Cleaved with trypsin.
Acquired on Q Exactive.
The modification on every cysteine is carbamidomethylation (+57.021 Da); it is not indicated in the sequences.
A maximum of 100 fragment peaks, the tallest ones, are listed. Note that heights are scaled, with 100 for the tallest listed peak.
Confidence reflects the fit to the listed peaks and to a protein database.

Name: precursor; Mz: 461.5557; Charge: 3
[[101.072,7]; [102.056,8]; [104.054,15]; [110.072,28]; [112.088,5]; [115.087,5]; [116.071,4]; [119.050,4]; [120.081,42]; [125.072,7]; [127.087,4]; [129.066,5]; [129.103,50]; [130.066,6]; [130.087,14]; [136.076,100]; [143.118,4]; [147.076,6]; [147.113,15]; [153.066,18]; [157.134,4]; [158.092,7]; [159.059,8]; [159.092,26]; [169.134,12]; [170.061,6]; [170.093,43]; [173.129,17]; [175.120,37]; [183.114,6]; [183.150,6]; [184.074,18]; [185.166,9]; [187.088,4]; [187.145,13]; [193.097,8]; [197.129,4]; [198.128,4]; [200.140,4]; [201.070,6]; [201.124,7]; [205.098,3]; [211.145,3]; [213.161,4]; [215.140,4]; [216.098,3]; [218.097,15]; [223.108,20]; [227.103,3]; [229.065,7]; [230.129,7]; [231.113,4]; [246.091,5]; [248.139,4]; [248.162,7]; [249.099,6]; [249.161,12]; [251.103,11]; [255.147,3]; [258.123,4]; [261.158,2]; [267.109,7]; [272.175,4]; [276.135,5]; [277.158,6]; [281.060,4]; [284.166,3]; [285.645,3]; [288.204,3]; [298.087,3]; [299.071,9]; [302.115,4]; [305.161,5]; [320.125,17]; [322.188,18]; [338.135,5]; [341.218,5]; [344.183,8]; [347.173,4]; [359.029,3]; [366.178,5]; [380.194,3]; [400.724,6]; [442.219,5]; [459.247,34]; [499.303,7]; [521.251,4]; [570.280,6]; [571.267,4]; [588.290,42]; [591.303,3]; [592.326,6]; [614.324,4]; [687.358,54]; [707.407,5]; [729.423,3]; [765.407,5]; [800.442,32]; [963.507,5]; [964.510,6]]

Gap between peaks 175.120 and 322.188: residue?
The gap is 147.068, which matches phenylalanine (F), residue mass 147.068.

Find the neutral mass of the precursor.
Multiplying (m/z − 1.00728) by 3 gives a neutral mass of 1381.645 Da.

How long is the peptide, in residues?
A total of 11 residues.

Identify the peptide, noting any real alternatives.
NMSSYLVEHFR
Certainty: near certain, 99%

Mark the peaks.
136.076 = imm Y, 687.358 = y5, 120.081 = imm F, 588.290 = y4, 175.120 = y1, 459.247 = y3, 800.442 = y6, 110.072 = imm H, 223.108 = internal SY-CO, 322.188 = y2, 320.125 = internal SSY-H2O, 104.054 = imm M, 218.097 = a2, 251.103 = internal SY, 185.166 = internal LV-CO, 344.183 = y5++, 102.056 = imm E, 230.129 = y3++, 229.065 = b2-NH3, 267.109 = internal EH, 158.092 = y1-NH3, 249.099 = internal EH-H2O, 400.724 = y6++, 570.280 = y4-H2O, 964.510 = y7 13C, 442.219 = y3-NH3, 963.507 = y7, 338.135 = internal SSY, 366.178 = internal VEH, 246.091 = b2, 112.088 = imm R-NH3, 305.161 = y2-NH3, 213.161 = internal LV, 571.267 = y4-NH3, 285.645 = y4-H2O++

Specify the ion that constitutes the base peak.
mz=136.076; ion=imm Y; description=the immonium ion of tyrosine

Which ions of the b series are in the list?
b2.